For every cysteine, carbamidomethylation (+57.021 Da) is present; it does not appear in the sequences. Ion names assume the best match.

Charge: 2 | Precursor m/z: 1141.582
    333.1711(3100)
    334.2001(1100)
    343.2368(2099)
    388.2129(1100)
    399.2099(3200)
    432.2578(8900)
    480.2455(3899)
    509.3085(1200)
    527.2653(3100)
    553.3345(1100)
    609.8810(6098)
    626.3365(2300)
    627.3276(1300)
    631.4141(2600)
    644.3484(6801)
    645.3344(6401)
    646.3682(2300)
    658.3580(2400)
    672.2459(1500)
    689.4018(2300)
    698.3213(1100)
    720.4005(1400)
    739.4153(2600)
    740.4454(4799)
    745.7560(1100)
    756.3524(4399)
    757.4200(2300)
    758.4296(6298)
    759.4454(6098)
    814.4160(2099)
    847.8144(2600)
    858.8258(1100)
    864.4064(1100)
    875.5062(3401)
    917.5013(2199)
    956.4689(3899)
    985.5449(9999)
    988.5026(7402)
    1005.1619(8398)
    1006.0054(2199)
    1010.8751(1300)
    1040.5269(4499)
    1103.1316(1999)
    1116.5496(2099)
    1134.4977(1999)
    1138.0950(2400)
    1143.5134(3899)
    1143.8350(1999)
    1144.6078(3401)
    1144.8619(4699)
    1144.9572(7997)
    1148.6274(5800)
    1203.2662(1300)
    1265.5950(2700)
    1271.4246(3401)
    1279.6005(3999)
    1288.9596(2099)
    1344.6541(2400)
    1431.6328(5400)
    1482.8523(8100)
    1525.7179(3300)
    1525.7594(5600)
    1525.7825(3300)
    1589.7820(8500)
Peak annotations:
y3: 432.26
b6-H2O: 626.34
b6: 644.35
b7-H2O: 739.42
b7: 757.42
y16++: 956.47
y9: 985.54
y17++: 1006.01
b10-H2O: 1116.55
y10: 1148.63
b11-H2O: 1279.60
y13: 1525.72
Rank 1: ATVVCLIN[Deamidated]DFYPGSVNVVWK (high)
Formula: C106H160N24O30S
Explained intensity: 24%
Bonds covered: 7 of 19
From protein: Uncharacterized protein (A0AC11CP05)
Position in protein: 24-43
Protein's organism: Ovis aries
Measured neutral mass: 2281.149 Da
Stretches of unproven order: A1-V3, C5-L6, N8-F10, P12-V17, V18-K20

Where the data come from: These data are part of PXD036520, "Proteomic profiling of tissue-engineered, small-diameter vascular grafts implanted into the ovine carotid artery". Derived from Ovis aries. The proteins had been digested by trypsin. The instrument was timsTOF Pro.